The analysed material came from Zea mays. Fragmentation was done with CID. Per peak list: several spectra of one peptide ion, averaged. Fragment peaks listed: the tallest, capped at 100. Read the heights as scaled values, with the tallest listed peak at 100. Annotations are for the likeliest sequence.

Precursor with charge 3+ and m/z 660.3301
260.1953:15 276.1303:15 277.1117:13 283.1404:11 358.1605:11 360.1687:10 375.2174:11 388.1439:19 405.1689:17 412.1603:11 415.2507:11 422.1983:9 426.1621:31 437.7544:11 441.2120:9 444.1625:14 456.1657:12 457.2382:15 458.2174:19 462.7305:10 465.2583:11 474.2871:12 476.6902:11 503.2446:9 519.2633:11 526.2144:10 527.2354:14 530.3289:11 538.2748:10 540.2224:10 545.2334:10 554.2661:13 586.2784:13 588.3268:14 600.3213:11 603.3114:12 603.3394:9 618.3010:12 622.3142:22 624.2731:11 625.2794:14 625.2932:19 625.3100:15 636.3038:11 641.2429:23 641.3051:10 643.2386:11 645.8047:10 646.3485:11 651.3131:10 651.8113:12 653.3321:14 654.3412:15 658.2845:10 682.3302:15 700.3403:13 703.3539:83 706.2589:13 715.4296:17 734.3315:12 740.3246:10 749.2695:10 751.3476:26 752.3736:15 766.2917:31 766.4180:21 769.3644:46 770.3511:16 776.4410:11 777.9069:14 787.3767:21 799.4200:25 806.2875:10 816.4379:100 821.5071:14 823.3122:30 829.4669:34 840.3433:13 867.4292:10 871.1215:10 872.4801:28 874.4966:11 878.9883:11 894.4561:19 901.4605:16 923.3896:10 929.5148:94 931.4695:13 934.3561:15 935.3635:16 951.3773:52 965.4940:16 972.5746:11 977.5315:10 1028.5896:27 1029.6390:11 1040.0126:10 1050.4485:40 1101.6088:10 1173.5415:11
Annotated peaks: 260.20 = y2 | 375.22 = y3 | 474.29 = y4 | 588.33 = y5 | 703.35 = y6 | 816.44 = y7 | 929.51 = y8 | 465.26 = y8 2+ | 1028.59 = y9 | 426.16 = b3 | 766.29 = b6 | 823.31 = b7 | 951.38 = b8 | 1050.45 = b9 | 799.42 = y7-NH3 | 749.27 = b6-NH3 | 806.29 = b7-NH3 | 934.36 = b8-NH3 | 283.14 = a2 | 923.39 = a8 | 444.16 = DNVD internal | 456.17 = DPNE internal | 526.21 = PNEGQ internal | 625.29 = PNEGQV internal | 935.36 = b8-NH3 13C
Putative peptide: FYDPNEGQVLLDNVDIK, 99%
Formula: C89H135N21O30; Backbone bonds with an ion: 11 of 16; Order not fixed by the main ion series: F1-D3, P4-E6, I16-K17